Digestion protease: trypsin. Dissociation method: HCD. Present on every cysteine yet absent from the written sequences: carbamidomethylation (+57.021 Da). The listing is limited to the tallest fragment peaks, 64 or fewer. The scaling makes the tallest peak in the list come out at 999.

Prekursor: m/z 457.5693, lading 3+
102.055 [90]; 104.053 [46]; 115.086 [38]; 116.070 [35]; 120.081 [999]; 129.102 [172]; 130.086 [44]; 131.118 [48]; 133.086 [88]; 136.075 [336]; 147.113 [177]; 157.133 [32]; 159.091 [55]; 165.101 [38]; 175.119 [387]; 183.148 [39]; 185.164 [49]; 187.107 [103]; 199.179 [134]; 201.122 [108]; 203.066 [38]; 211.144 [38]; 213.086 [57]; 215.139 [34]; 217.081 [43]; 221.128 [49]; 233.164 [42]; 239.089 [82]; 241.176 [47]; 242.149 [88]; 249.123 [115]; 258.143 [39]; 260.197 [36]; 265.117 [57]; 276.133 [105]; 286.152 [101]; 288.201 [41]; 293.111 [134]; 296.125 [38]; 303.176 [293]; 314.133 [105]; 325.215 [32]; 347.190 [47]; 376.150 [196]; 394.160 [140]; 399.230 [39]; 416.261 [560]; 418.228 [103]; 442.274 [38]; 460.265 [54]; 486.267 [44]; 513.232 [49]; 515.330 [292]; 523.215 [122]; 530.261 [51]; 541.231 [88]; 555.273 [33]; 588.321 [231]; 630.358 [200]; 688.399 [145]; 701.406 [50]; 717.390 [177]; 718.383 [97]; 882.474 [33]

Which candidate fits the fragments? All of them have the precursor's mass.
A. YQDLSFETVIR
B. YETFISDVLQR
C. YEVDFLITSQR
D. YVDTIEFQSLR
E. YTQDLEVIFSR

Pick B, YETFISDVLQR. Matches among the b and y ions: 2 for A, 9 for B, 3 for C, 2 for D and 2 for E.

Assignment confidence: confident, 99%
Fragment ions: 102.06 is E immonium, 120.08 is F immonium, 136.08 is Y immonium, 175.12 is y1, 201.12 is int IS, 203.07 is int SD, 221.13 is int TF-28, 242.15 is int LQ, 249.12 is int TF, 265.12 is a2, 286.15 is y2-17, 293.11 is b2, 303.18 is y2, 376.15 is b3-18, 394.16 is b3, 399.23 is y3-17, 416.26 is y3, 513.23 is a4, 515.33 is y4, 523.22 is b4-18, 541.23 is b4, 630.36 is y5, 717.39 is y6